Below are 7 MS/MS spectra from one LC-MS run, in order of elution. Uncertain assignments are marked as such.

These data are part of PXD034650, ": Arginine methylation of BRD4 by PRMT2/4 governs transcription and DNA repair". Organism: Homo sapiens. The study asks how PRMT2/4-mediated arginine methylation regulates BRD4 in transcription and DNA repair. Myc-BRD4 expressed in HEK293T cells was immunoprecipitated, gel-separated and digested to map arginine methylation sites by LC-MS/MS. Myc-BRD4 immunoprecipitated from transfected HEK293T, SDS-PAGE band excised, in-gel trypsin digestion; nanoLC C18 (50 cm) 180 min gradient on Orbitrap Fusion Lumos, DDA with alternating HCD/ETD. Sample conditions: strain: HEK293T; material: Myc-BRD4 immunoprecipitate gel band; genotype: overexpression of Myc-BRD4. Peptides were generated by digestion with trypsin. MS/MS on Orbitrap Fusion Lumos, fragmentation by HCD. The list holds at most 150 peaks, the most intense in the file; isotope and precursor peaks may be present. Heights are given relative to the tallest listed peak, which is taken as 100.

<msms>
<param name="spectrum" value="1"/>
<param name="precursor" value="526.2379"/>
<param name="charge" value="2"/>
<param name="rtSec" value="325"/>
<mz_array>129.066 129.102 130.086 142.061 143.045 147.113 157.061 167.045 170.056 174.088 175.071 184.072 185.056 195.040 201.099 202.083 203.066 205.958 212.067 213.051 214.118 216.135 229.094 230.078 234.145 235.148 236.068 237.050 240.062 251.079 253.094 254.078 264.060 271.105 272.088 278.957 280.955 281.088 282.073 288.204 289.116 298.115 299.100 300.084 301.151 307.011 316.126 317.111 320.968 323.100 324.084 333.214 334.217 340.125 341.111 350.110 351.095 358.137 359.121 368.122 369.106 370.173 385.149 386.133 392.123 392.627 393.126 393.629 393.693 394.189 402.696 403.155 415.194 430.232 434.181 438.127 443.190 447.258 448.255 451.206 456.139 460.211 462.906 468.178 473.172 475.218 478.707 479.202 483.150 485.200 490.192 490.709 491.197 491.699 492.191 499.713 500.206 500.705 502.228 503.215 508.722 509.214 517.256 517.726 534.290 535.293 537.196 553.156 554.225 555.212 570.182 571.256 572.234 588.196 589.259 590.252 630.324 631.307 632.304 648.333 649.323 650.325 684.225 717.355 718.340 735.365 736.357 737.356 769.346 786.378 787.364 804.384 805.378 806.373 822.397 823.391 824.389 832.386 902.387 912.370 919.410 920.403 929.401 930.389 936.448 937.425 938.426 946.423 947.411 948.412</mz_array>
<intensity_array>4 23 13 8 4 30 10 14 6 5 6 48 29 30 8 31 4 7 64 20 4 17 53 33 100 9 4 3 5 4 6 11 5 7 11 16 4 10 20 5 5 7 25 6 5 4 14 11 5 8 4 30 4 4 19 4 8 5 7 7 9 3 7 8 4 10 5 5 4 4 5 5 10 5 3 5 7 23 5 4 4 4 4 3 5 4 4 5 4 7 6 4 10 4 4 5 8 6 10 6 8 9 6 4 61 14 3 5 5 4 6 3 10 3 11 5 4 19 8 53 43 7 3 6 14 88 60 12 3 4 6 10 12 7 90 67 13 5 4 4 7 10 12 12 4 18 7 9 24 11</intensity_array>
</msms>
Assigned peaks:
- y1+ +K, 147.113
- y2+ +S, 234.145
- y3+ +V, 333.214
- y4+ +N, 447.258
- y5+ +S, 534.290
- y6+ +N, 648.333
- y7+ +S, 735.365
- y8+ +S, 822.397
- y9+ +N, 936.448
- b2+ +N(deam)N, 230.078
- b3+ +S, 317.111
- y1-H2O+, 129.102
- y1-NH3+, 130.086
- y2-H2O+, 216.135
- y4-NH3+, 430.232
- y6-H2O+, 630.324
- y6-NH3+, 631.307
- y7-H2O+, 717.355
- y7-NH3+, 718.340
- y8-H2O+, 804.384
- y8-NH3+, 805.378
- y8-H2O++, 402.696
- y9-NH3+, 919.410
- y9-NH3++, 460.211
- b2-H2O+, 212.067
- b2-NH3+, 213.051
- b3-H2O+, 299.100
- b3-NH3+, 300.084
- b4-H2O+, 386.133
- b6-NH3+, 588.196
- a2+, 202.083
- a3+, 289.116
- precursor-NH3++, 517.726
- internal-SS-H2O, 157.061
- internal-SS, 175.071
- internal-NV, 214.118
- internal-NSN-H2O, 298.115
- internal-SNV, 301.151
- internal-NSN, 316.126
- internal-NSNV, 415.194
- y2+ isotope, 235.148
- y3+ isotope, 334.217
- y5+ isotope, 535.293
- y6-NH3+ isotope, 632.304
Peptide: N(deam)NSSNSNVSK
Assignment confidence: about even
Alternative assignments: NN(deam)SSNSNVSK - less likely
Neutral mass: 1050.461 Da

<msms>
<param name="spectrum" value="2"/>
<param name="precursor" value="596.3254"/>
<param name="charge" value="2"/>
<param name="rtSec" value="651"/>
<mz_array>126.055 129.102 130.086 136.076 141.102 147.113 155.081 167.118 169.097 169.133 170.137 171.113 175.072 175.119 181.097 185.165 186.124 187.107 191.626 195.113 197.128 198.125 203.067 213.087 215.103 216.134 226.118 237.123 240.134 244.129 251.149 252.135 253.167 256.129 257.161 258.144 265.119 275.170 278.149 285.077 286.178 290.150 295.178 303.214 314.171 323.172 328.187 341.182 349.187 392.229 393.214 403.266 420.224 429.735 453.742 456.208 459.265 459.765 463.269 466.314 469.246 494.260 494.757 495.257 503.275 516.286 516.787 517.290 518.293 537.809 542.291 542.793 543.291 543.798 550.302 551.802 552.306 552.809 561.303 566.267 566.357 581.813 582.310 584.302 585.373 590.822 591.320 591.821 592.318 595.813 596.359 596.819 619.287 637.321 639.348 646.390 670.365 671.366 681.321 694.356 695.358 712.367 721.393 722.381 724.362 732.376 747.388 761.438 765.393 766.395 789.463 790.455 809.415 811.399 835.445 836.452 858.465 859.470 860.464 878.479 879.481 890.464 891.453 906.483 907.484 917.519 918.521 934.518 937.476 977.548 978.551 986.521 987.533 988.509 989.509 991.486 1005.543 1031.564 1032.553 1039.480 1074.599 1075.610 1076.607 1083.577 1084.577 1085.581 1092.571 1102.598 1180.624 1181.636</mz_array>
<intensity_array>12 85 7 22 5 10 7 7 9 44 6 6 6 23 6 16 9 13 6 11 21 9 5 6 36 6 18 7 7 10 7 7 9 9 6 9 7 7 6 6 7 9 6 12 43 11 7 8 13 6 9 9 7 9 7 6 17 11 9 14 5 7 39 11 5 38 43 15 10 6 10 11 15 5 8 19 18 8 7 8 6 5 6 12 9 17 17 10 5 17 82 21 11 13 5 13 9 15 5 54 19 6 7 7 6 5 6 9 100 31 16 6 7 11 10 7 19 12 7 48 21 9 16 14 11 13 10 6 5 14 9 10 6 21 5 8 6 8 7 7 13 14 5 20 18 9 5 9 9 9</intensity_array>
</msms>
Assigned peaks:
- y1+ +K, 147.113
- y3+ +KM(cam), 463.269
- y4+ +S, 550.302
- y6+ +GS, 694.356
- y7+ +A, 765.393
- y8+ +I, 878.479
- y9+ +V, 977.548
- y10+ +D, 1092.571
- b2+ +VD, 215.103
- b3+ +V, 314.171
- y1-H2O+, 129.102
- y1-NH3+, 130.086
- y7-H2O+, 747.388
- a2+, 187.107
- a3+, 286.178
- internal-DVI, 328.187
- y6+ isotope, 695.358
- y7+ isotope, 766.395
- y8+ isotope, 879.481
- y9+ isotope, 978.551
Peptide: VDVIAGSSKM(cam)K
Assignment confidence: about even
Alternative assignments: VDVIAGSSK(cam)MK - less likely
Neutral mass: 1190.636 Da

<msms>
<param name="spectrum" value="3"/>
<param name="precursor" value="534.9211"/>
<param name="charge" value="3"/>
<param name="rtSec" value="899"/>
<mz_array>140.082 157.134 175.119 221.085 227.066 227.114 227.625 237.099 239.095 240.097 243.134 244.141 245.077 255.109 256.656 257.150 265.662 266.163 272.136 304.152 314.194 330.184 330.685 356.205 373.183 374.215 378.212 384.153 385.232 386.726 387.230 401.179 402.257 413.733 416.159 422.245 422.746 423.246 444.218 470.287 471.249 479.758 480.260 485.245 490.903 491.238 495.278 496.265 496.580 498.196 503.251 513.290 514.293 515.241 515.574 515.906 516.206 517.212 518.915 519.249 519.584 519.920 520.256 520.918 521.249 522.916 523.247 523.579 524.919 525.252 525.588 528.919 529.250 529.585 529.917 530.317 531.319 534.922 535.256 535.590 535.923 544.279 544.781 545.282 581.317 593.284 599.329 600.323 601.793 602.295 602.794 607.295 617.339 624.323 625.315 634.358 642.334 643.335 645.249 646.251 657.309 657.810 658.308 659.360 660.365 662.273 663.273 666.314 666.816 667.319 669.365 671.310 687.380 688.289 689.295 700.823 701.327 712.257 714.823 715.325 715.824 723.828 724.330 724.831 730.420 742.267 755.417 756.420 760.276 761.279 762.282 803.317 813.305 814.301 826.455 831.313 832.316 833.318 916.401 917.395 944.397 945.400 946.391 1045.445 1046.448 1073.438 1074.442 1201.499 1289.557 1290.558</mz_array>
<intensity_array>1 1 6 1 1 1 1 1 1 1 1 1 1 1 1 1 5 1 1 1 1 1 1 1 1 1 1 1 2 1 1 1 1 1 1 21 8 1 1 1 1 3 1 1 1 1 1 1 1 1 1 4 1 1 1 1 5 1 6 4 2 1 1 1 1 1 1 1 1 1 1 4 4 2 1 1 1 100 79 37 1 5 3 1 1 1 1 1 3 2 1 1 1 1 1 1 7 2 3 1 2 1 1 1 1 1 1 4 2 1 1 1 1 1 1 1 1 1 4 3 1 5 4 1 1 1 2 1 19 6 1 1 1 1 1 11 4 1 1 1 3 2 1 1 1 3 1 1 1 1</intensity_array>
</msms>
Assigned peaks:
- y1+ +R, 175.119
- y3+ +AR, 402.257
- y4+ +Q, 530.317
- y4++, 265.662
- y5+ +E, 659.360
- y5++, 330.184
- y6++ +L, 386.726
- y7++ +A, 422.245
- y8++ +D, 479.758
- y9++ +E, 544.279
- y10++ +D, 601.793
- y11++ +E, 666.314
- y12+++ +R, 496.580
- b2+ +(fo)-SR, 272.136
- b3+ +E, 401.179
- b4+ +D, 516.206
- b5+ +E, 645.249
- b6+ +D, 760.276
- b7+ +A, 831.313
- b7++, 416.159
- b8+ +L, 944.397
- b9+ +E, 1073.438
- b10+ +Q, 1201.499
- b12++ +AR, 714.823
- y2-NH3+, 314.194
- y3-NH3+, 385.232
- y4-NH3+, 513.290
- y4-NH3++, 257.150
- y5-NH3+, 642.334
- y6-NH3+, 755.417
- y6-NH3++, 378.212
- y7-NH3+, 826.455
- y7-NH3++, 413.733
- y8-NH3++, 471.249
- y10-NH3++, 593.284
- y11-H2O++, 657.309
- b2-NH3+, 255.109
- b3-NH3+, 384.153
- b4-H2O+, 498.196
- b6-H2O+, 742.267
- b7-H2O+, 813.305
- a2+, 244.141
- a3+, 373.183
- a7+, 803.317
- a8+, 916.401
- a9+, 1045.445
- precursor-H2O+++, 528.919
- precursor+++, 534.922
- internal-ED-H2O, 227.066
- internal-LE, 243.134
- internal-ED, 245.077
- internal-QAR, 356.205
- internal-EQAR, 485.245
- y4++ isotope, 266.163
- y5++ isotope, 330.685
- y6++ isotope, 387.230
- y7++ isotope, 422.746
- y7++ 2nd isotope, 423.246
- y8++ isotope, 480.260
- y4-NH3+ isotope, 514.293
- b4+ isotope, 517.212
- precursor-H2O+++ isotope, 529.250
- precursor-H2O+++ 2nd isotope, 529.585
- precursor-H2O+++ 3rd isotope, 529.917
- y4+ isotope, 531.319
- precursor+++ isotope, 535.256
- precursor+++ 2nd isotope, 535.590
- precursor+++ 3rd isotope, 535.923
- y9++ isotope, 544.781
- y9++ 2nd isotope, 545.282
- y10++ isotope, 602.295
- y10++ 2nd isotope, 602.794
- y5-NH3+ isotope, 643.335
- b5+ isotope, 646.251
- y11-H2O++ isotope, 657.810
- y11-H2O++ 2nd isotope, 658.308
- y5+ isotope, 660.365
- y11++ isotope, 666.816
- y11++ 2nd isotope, 667.319
- b12++ isotope, 715.325
- b12++ 2nd isotope, 715.824
- y6-NH3+ isotope, 756.420
- b6+ isotope, 761.279
- b6+ 2nd isotope, 762.282
- b7-H2O+ isotope, 814.301
- b7+ isotope, 832.316
- b7+ 2nd isotope, 833.318
- b8+ isotope, 945.400
- a9+ isotope, 1046.448
- b9+ isotope, 1074.442
Peptide: (fo)-SREDEDALEQARR
Assignment confidence: about even
Alternative assignments: S(fo)REDEDALEQARR - about even
Neutral mass: 1601.741 Da

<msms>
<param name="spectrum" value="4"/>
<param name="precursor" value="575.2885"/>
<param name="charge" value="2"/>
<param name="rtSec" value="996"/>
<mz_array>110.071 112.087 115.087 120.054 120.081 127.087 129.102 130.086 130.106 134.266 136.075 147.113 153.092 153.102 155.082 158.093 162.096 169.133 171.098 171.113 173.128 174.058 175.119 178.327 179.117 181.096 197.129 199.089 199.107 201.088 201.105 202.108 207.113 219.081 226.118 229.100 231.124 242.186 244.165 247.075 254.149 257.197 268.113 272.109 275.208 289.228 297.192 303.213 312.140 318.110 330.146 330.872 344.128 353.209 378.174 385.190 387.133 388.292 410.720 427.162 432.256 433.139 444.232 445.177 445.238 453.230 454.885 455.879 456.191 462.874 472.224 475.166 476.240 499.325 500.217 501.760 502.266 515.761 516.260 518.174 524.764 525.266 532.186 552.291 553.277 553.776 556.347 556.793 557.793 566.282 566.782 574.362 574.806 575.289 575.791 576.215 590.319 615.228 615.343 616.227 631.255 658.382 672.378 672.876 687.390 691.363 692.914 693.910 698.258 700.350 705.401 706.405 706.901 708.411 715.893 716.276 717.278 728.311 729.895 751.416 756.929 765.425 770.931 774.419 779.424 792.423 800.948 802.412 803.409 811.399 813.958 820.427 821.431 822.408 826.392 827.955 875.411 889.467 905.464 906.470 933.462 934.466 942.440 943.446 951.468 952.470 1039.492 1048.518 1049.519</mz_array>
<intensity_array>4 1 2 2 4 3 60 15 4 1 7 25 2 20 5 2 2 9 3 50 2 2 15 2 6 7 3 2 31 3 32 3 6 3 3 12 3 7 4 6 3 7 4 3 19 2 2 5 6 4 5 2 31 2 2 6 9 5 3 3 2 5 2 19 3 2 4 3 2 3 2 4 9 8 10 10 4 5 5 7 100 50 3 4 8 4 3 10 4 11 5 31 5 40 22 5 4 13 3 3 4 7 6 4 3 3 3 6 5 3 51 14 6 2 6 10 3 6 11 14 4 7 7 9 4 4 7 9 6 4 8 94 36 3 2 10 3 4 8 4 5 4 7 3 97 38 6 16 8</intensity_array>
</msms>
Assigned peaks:
- y1+ +K, 147.113
- y2+ +K, 275.208
- y3+ +I, 388.292
- y6+ +MGT(fo), 705.401
- y6++, 353.209
- y7+ +D, 820.427
- y7++, 410.720
- y8+ +M, 951.468
- y8++, 476.240
- y9+ +P, 1048.518
- y9++, 524.764
- b2+ +TP, 199.107
- b3+ +M, 330.146
- b4+ +D, 445.177
- y1-H2O+, 129.102
- y1-NH3+, 130.086
- y2-H2O+, 257.197
- y4-H2O+, 499.325
- y5-H2O+, 556.347
- y6-H2O+, 687.390
- y7-H2O+, 802.412
- y8-H2O+, 933.462
- y9-H2O++, 515.761
- b2-H2O+, 181.096
- b3-H2O+, 312.140
- b4-H2O+, 427.162
- b6-H2O+, 615.228
- a2+, 171.113
- precursor-H2O++, 566.282
- precursor++, 575.289
- internal-PM-CO, 201.105
- internal-MD-CO, 219.081
- internal-PM, 229.100
- internal-IK, 242.186
- internal-MD, 247.075
- internal-MGT(fo), 318.110
- internal-PMD, 344.128
- internal-DMGT(fo), 433.139
- internal-PMDM, 475.166
- y1-H2O+ isotope, 130.106
- internal-PM-CO isotope, 202.108
- y9-H2O++ isotope, 516.260
- y9++ isotope, 525.266
- precursor-H2O++ isotope, 566.782
- precursor++ isotope, 575.791
- b6-H2O+ isotope, 616.227
- y6+ isotope, 706.405
- y7-H2O+ isotope, 803.409
- y7+ isotope, 821.431
- y8-H2O+ isotope, 934.466
- y8+ isotope, 952.470
- y9+ isotope, 1049.519
Peptide: TPMDMGT(fo)IKK
Assignment confidence: highly likely
Neutral mass: 1148.562 Da
Residues whose order the peaks leave open: M5-T7

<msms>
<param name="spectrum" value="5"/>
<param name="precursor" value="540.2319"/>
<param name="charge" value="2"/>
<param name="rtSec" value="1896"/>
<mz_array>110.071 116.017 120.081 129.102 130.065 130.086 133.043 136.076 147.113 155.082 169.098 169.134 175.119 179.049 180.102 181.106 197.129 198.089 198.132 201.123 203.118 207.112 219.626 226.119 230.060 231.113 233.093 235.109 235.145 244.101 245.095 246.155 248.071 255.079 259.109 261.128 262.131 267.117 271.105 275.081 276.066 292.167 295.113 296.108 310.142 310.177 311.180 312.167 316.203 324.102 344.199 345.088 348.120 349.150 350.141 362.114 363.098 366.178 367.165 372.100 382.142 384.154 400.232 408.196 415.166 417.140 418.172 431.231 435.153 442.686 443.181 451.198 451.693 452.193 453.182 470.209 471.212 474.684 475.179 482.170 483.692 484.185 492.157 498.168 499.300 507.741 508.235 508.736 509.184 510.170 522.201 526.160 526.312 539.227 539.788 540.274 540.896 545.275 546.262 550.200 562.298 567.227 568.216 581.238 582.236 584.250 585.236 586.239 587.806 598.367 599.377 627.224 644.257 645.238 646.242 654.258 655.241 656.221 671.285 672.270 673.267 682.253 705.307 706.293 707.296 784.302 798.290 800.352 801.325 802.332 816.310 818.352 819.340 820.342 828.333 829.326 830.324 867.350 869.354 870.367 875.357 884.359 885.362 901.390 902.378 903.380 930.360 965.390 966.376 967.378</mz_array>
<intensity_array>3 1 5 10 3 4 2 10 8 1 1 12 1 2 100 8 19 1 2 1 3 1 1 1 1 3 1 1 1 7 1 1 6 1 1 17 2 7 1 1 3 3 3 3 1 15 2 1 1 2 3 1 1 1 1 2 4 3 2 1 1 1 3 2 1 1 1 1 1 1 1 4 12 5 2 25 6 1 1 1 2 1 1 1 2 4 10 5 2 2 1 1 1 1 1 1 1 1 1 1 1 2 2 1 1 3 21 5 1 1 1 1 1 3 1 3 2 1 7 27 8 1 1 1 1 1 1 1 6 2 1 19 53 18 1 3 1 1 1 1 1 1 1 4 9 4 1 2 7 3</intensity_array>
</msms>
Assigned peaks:
- y1+ +K, 147.113
- y2+ +Y, 310.177
- y3+ +C(cam), 470.209
- y4+ +N(deam), 585.236
- y5+ +S, 672.270
- y6+ +F, 819.340
- y7+ +M(ox), 966.376
- y7++, 483.692
- b2+ +LM(ox), 261.128
- b3+ +F, 408.196
- y1-H2O+, 129.102
- y1-NH3+, 130.086
- y2-H2O+, 292.167
- y3-NH3+, 453.182
- y4-H2O+, 567.227
- y4-NH3+, 568.216
- y5-H2O+, 654.258
- y5-NH3+, 655.241
- y6-H2O+, 801.325
- y7-CH4SO+, 902.378
- y7-CH4SO++, 451.693
- y7-H2O++, 474.684
- y7-NH3++, 475.179
- b2-CH4SO+, 197.129
- b3-CH4SO+, 344.199
- b4-CH4SO+, 431.231
- b5-CH4SO+, 546.262
- b6-CH4SO+, 706.293
- b7-CH4SO+, 869.354
- precursor-CH4SO++, 508.235
- internal-SN(deam)C(cam)-H2O, 345.088
- internal-SN(deam)C(cam), 363.098
- internal-M(ox)FS, 382.142
- internal-FSN(deam)C(cam), 510.170
- internal-SN(deam)C(cam)Y, 526.160
- imm F, 120.081
- imm C(cam), 133.043
- imm Y, 136.076
- b2-CH4SO+ isotope, 198.132
- b2+ isotope, 262.131
- y2+ isotope, 311.180
- y7-CH4SO++ isotope, 452.193
- y3+ isotope, 471.212
- precursor-CH4SO++ isotope, 508.736
- y4+ isotope, 586.239
- y5+ isotope, 673.267
- b6-CH4SO+ isotope, 707.296
- y6-H2O+ isotope, 802.332
- y6+ isotope, 820.342
- y7-CH4SO+ isotope, 903.380
- y7+ isotope, 967.378
Peptide: LM(ox)FSN(deam)C(cam)YK
Assignment confidence: almost certain
Neutral mass: 1078.449 Da
Residues whose order the peaks leave open: none

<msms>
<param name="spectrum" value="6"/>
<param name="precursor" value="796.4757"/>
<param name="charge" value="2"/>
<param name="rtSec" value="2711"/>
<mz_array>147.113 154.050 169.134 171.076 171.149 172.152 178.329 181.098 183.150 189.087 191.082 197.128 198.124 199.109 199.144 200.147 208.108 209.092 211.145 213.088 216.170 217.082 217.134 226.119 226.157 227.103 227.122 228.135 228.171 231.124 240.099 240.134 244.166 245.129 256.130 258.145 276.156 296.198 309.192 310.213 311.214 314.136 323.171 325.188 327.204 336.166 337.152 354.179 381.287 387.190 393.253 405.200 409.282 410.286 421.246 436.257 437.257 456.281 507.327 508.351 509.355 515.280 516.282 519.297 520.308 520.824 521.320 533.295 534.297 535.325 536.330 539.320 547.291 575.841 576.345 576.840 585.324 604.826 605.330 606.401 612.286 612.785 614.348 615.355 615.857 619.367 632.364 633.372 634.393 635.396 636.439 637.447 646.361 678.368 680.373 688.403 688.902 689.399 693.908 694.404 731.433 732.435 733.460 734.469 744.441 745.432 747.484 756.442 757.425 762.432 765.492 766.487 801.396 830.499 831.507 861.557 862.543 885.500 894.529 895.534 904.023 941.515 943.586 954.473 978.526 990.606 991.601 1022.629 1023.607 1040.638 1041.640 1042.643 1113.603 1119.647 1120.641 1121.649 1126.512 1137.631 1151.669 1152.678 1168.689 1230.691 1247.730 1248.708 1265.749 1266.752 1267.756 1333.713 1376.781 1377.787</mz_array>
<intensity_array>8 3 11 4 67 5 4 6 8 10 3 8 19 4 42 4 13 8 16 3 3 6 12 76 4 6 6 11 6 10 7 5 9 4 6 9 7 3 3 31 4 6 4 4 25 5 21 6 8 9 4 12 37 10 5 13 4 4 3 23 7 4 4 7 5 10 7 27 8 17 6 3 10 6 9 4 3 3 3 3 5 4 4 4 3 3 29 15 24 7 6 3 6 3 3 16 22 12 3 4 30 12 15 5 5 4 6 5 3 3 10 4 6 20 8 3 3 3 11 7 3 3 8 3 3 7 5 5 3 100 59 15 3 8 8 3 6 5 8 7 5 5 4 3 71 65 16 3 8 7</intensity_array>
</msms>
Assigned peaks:
- y1+ +K, 147.113
- y2+ +E, 276.156
- y3+ +E, 405.200
- y4+ +K, 533.295
- y5+ +V, 632.364
- y6+ +V, 731.433
- y7+ +V, 830.499
- y8+ +L, 943.586
- y9+ +P, 1040.638
- y9++, 520.824
- y10+ +Q, 1168.689
- y11+ +P, 1265.749
- b2+ +VV, 199.144
- b3+ +Q, 327.204
- y2-H2O+, 258.145
- y3-H2O+, 387.190
- y4-H2O+, 515.280
- y5-H2O+, 614.348
- y9-H2O+, 1022.629
- y9-NH3+, 1023.607
- y10-NH3+, 1151.669
- y10-H2O++, 575.841
- y10-NH3++, 576.345
- y11-H2O+, 1247.730
- y12-NH3+, 1376.781
- y12-H2O++, 688.403
- b3-H2O+, 309.192
- b7-H2O+, 744.441
- b7-NH3+, 745.432
- a2+, 171.149
- internal-PL-CO, 183.150
- internal-QP-CO, 198.124
- internal-PL, 211.145
- internal-QP, 226.119
- internal-VQ, 228.135
- internal-VK, 228.171
- internal-PLV, 310.213
- internal-PQP, 323.171
- internal-VQP, 325.188
- internal-QPQ, 354.179
- internal-PLVV, 409.282
- internal-PQPL, 436.257
- internal-VVKE, 456.281
- internal-PLVVV, 508.351
- internal-PQPLV, 535.325
- internal-PQPLVV, 634.393
- a2+ isotope, 172.152
- b2+ isotope, 200.147
- internal-QP isotope, 227.122
- internal-PLV isotope, 311.214
- internal-PLVV isotope, 410.286
- internal-PQPL isotope, 437.257
- internal-PLVVV isotope, 509.355
- y4+ isotope, 534.297
- internal-PQPLV isotope, 536.330
- y5+ isotope, 633.372
- internal-PQPLVV isotope, 635.396
- y12-H2O++ isotope, 688.902
- y12-H2O++ 2nd isotope, 689.399
- y6+ isotope, 732.435
- y7+ isotope, 831.507
- y9+ isotope, 1041.640
- y9+ 2nd isotope, 1042.643
- y10-NH3+ isotope, 1152.678
- y11+ isotope, 1266.752
- y11+ 2nd isotope, 1267.756
- y12-NH3+ isotope, 1377.787
Peptide: VVQPQPLVVVKEEK
Assignment confidence: almost certain
Neutral mass: 1590.937 Da
Residues whose order the peaks leave open: none

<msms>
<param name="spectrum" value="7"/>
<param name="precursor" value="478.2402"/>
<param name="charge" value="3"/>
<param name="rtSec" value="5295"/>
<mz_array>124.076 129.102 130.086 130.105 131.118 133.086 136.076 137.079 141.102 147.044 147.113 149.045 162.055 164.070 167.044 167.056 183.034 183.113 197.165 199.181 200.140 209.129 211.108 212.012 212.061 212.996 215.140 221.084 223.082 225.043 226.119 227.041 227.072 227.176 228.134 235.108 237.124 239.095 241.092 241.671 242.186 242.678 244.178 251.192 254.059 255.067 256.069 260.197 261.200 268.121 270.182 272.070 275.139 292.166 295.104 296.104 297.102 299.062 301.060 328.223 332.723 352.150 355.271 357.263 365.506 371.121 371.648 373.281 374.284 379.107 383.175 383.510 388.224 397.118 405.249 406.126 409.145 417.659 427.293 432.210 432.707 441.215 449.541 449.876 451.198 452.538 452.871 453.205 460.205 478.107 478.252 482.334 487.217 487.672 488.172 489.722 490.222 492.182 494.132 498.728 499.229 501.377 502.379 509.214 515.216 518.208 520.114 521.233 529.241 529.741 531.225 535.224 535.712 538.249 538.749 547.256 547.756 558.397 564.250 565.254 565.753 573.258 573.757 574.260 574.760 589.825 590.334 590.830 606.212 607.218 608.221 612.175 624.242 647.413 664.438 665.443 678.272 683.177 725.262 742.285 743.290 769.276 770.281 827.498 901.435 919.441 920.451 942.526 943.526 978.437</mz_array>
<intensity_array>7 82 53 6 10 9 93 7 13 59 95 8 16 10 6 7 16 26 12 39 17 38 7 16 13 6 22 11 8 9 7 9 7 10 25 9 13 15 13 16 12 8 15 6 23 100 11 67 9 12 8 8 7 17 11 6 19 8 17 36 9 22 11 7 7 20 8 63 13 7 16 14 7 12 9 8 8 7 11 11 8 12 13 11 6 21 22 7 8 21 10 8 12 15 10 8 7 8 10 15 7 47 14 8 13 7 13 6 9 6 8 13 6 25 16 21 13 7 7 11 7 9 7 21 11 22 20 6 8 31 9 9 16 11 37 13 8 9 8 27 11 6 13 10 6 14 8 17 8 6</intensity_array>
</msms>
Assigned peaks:
- y1+ +K, 147.113
- y2+ +I, 260.197
- y3+ +I, 373.281
- y4+ +K, 501.377
- y4++, 251.192
- y5+ +Y, 664.438
- y5++, 332.723
- y6+ +Y, 827.498
- b2+ +LN, 228.134
- b5+ +LPD(fe), 606.212
- b6+ +Y, 769.276
- y1-H2O+, 129.102
- y1-NH3+, 130.086
- y2-H2O+, 242.186
- y3-H2O+, 355.271
- y4-NH3++, 242.678
- y5-NH3+, 647.413
- b2-NH3+, 211.108
- a2+, 200.140
- internal-YKI, 405.249
- imm Y, 136.076
- y1-H2O+ isotope, 130.105
- imm Y isotope, 137.079
- y2+ isotope, 261.200
- y3+ isotope, 374.284
- y4+ isotope, 502.379
- y5+ isotope, 665.443
Peptide: LNLPDYYKIIK plus an iron(III) ion in place of three protons (+52.911 Da), site not determined
Assignment confidence: highly likely
Neutral mass: 1431.699 Da